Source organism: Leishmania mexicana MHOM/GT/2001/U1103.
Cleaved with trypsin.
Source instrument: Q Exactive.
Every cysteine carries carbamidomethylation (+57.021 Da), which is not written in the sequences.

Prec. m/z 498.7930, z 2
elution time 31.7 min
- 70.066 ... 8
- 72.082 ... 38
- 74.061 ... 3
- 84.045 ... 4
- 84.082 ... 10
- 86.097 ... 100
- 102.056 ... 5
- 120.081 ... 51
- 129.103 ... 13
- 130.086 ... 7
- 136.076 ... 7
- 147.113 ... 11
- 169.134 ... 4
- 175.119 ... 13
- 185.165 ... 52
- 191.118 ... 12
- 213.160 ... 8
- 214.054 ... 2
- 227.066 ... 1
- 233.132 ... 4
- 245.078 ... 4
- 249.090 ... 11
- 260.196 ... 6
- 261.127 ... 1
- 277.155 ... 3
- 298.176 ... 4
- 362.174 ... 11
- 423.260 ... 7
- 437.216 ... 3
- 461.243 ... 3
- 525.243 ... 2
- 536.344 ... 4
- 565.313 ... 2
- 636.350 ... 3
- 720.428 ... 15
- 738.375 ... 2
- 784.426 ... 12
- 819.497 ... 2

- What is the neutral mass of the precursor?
  With 1.00728 as the proton mass, (m/z − 1.00728) × 2 = 995.571 Da.

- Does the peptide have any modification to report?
  Yes, modified as follows: oxidation on M4.

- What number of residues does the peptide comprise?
  8 amino acid residues.

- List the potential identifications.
  LVTM[Oxidation]LYLK
Assignment confidence: 99%

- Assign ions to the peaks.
  72.082 Imm-V; 74.061 Imm-T; 84.082 Imm-K-NH3; 86.097 Imm-L/I; 129.103 y1-H2O; 130.086 y1-NH3; 136.076 Imm-Y; 147.113 y1; 185.165 a2; 213.160 b2; 233.132 int. M[Oxidation]L-CO; 249.090 int. TM[Oxidation]; 260.196 y2; 261.127 int. M[Oxidation]L; 277.155 int. LY; 362.174 int. TM[Oxidation]L; 423.260 y3; 461.243 b4; 536.344 y4; 720.428 y6-CH4SO; 784.426 y6; 819.497 y7-CH4SO

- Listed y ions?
  y1, y2, y3, y4 and y6.